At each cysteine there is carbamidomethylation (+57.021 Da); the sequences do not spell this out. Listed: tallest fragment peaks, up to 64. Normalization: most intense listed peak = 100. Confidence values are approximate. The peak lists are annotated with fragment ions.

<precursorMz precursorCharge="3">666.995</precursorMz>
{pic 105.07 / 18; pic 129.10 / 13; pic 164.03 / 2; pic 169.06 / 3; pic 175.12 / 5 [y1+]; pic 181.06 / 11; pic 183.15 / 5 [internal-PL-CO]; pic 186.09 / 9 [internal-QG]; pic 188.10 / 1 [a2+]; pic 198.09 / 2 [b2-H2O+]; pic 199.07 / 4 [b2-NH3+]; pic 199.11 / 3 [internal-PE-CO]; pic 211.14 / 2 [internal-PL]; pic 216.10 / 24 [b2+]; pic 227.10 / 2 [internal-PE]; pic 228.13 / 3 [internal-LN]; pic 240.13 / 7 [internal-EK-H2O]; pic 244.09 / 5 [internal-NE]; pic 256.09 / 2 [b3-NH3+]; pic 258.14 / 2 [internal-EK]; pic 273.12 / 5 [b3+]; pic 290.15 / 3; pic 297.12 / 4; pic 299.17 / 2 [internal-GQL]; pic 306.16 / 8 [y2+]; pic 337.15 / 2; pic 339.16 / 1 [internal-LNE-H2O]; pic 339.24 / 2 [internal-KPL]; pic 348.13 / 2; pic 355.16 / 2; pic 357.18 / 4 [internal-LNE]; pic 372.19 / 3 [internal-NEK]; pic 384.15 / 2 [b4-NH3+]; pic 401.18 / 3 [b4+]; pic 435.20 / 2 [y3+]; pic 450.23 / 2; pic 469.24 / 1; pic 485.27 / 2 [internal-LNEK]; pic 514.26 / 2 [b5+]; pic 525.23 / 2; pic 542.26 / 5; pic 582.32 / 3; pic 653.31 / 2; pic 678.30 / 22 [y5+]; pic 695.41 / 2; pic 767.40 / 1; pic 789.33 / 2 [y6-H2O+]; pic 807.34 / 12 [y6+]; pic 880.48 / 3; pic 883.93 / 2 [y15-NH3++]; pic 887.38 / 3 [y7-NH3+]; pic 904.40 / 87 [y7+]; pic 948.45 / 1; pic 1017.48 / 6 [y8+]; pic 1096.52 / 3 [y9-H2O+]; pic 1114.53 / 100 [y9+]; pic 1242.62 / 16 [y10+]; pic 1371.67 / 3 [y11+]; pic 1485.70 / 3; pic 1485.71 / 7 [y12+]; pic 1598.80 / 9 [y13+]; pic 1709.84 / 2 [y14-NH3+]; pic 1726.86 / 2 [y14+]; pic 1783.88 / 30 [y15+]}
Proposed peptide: SQGQLNEKPLPEGWEMR (99%)
Mods: none | Elemental formula: C86H135N25O28S | Theoretical neutral mass: 1997.9629 Da | Intensity explained: 83% | Bond coverage: 14 of 16 | Stretches of unproven order: S1-Q2, G13-W14

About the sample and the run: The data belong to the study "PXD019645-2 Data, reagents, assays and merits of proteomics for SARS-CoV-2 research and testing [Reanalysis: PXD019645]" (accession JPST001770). The study provides deep-scale proteomes of cell lines used in SARS-CoV-2 research (Calu-3, Caco-2, ACE2-transfected A549 and Vero E6) and follows proteome changes in Vero E6 cells on viral infection. It also builds spectral libraries for DIA and PRM assays of SARS-CoV-2 proteins. Proteolysis: trypsin. MS used: Orbitrap Fusion Lumos.